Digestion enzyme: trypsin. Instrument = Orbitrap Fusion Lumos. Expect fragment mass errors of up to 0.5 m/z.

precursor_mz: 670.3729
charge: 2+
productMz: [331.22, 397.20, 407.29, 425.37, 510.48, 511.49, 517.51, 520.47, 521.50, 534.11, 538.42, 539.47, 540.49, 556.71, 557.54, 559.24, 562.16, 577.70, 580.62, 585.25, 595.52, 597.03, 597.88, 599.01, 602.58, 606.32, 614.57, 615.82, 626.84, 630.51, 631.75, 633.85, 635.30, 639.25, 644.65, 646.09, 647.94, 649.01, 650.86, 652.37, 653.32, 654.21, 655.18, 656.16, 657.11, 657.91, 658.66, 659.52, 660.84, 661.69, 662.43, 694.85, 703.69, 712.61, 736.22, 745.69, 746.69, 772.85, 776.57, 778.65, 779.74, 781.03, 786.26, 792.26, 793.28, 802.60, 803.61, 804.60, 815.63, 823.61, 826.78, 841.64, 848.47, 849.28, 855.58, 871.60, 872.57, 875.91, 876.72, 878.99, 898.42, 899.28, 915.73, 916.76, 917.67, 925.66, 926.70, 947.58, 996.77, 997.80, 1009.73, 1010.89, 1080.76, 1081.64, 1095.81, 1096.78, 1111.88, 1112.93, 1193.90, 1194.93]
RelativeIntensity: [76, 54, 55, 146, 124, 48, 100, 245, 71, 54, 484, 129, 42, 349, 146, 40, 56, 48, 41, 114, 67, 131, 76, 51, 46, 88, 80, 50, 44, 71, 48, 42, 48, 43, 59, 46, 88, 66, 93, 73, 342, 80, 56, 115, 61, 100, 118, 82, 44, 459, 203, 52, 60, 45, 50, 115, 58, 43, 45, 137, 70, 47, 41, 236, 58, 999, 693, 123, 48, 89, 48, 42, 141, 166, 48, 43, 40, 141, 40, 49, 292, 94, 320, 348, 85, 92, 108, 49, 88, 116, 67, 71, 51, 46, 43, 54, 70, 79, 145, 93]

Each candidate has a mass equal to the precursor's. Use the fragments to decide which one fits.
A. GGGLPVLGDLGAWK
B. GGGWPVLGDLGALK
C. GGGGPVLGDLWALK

Candidate C. Compare the matched b and y ions: 4 for A, 6 for B and 16 for C.

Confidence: very strong, 99%
Annotated peaks: 407.29 -> b6-H2O+ | 425.37 -> b6+ | 517.51 -> y4+ | 520.47 -> b7-H2O+ | 521.50 -> b7-H2O+ M+1 | 538.42 -> b7+ | 539.47 -> b7+ M+1 | 556.71 -> y10++ | 585.25 -> y11++ | 595.52 -> b8+ | 630.51 -> y5+ | 661.69 -> precursor-H2O++ | 745.69 -> y6+ | 746.69 -> y6+ M+1 | 802.60 -> y7+ | 823.61 -> b10+ | 915.73 -> y8+ | 1009.73 -> b11+ | 1080.76 -> b12+ | 1111.88 -> y10+ | 1193.90 -> b13+ | 1194.93 -> b13+ M+1